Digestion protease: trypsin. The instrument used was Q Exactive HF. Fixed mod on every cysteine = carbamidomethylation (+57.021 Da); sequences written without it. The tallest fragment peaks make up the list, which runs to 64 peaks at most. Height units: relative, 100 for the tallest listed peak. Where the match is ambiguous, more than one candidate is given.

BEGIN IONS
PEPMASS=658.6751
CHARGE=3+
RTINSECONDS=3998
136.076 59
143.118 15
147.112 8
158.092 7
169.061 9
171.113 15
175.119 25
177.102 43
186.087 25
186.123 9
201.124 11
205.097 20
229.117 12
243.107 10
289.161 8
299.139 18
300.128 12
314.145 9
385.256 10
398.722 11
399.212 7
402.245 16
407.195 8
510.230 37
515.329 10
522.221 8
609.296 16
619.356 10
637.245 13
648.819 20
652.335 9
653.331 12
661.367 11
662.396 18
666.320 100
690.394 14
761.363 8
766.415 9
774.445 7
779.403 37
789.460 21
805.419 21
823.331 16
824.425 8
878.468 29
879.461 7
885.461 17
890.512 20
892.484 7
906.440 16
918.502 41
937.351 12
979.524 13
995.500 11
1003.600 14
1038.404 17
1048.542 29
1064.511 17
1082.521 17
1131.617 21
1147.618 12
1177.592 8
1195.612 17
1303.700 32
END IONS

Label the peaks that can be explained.
  666.320 y6
  136.076 immonium Y
  177.102 a2
  510.230 y4
  779.403 y7
  1303.700 y12
  175.119 y1
  205.097 b2
  885.461 y16++
  1064.511 b10-H2O
  1195.612 b11
  1082.521 b10
  609.296 y5
  171.113 int(LG)
  143.118 int(LG-CO)
  979.524 y9
  229.117 int(VE)
  995.500 b9
  201.124 int(SI)
  1177.592 b11-H2O
  158.092 y1-NH3
  892.484 y8

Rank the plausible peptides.
GFVETHPQVSILGVGYDR
ID confidence: 99%
Another precursor seems to contribute: GQNVLDTGFPIR (2+), giving b2 186.087, b3 300.128, y3 385.256, y6 690.394, y7 805.419, y8 918.502, y10 1131.617